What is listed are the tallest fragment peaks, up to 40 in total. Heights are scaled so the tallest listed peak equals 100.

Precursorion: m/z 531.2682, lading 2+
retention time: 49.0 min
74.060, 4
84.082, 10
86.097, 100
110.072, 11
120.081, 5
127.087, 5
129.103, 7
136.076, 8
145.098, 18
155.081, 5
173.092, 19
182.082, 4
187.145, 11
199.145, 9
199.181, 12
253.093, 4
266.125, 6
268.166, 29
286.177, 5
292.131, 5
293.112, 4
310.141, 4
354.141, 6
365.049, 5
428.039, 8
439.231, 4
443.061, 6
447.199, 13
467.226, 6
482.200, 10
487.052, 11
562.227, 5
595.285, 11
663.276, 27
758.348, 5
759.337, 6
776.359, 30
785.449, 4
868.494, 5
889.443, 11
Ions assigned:
| m/z | ion |
|---|---|
| 182.082 | y1 |
| 310.141 | y2 |
| 447.199 | y3 |
| 562.227 | y4 |
| 663.276 | y5 |
| 776.359 | y6 |
| 889.443 | y7 |
| 173.092 | b2 |
| 286.177 | b3 |
| 292.131 | y2-H2O |
| 293.112 | y2-NH3 |
| 758.348 | y6-H2O |
| 759.337 | y6-NH3 |
| 155.081 | b2-H2O |
| 268.166 | b3-H2O |
| 145.098 | a2 |
| 253.093 | int DH |
| 266.125 | int HQ |
| 354.141 | int TDH |
| 467.226 | int LTDH |
| 482.200 | int TDHQ |
| 74.060 | T immonium |
| 86.097 | L/I immonium |
| 110.072 | H immonium |
| 136.076 | Y immonium |
Peptide matches:
1. ATILTDHQY [0.99]
PTMs: none; Formula: C47H72N12O16; Theoretical neutral mass: 1060.5189 Da; Precursor mass error: +2.8 ppm; Matched intensity: 75%; Backbone bonds with an ion: 7 of 8; Order not fixed by the main ion series: A1-T2

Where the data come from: The analysed material came from Homo sapiens. The study maps the MHC class I immunopeptidome of human melanoma to identify tumor antigens for immunotherapy. HLA class I-bound peptides were immunopurified and sequenced by LC-MS/MS, and the peptides were identified against sample-specific databases built from RNA-sequencing. The deposited runs come from several melanoma samples (cell lines or tumor tissues), each injected once or twice, with no treatment groups. Experimental condition: extract: MHC class I immunoprecipitated peptides. Digestion protocol: none (no protease). The mass spectrometer was orbitrap.